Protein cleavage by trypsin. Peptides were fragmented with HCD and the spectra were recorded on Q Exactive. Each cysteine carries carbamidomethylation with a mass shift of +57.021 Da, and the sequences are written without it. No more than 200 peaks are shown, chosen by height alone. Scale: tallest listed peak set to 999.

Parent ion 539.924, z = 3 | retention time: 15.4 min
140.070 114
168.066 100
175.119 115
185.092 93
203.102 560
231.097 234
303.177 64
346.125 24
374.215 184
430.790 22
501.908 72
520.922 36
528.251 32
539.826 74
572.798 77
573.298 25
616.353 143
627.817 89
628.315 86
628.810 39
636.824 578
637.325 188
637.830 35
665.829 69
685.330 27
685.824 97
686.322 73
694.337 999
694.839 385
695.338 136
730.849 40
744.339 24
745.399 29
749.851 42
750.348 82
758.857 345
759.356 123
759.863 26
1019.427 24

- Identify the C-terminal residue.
  Arginine [R].

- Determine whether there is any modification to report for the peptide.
  Yes (a diglycine remnant of ubiquitin on K9).

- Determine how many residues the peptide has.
  A total of 12 residues.

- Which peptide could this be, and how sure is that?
  TEDQRNEEK(gg)AQR
Certainty: firm, 99%

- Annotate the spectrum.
  175.119 = y(1)+, 203.102 = a(2)+, 231.097 = b(2)+, 303.177 = y(2)+, 346.125 = b(3)+, 374.215 = y(3)+, 528.251 = int QRNE, 572.798 = y(8)++, 573.298 = y(8)++ isotope, 616.353 = y(4)+, 627.817 = y(9)-H2O++, 628.315 = y(9)-H2O++ isotope, 636.824 = y(9)++, 637.325 = y(9)++ isotope, 637.830 = y(9)++ 2nd isotope, 685.330 = y(10)-H2O++, 685.824 = y(10)-NH3++, 686.322 = y(10)-NH3++ isotope, 694.337 = y(10)++, 694.839 = y(10)++ isotope, 695.338 = y(10)++ 2nd isotope, 745.399 = y(5)+, 749.851 = y(11)-H2O++, 750.348 = y(11)-NH3++, 758.857 = y(11)++, 759.356 = y(11)++ isotope, 759.863 = y(11)++ 2nd isotope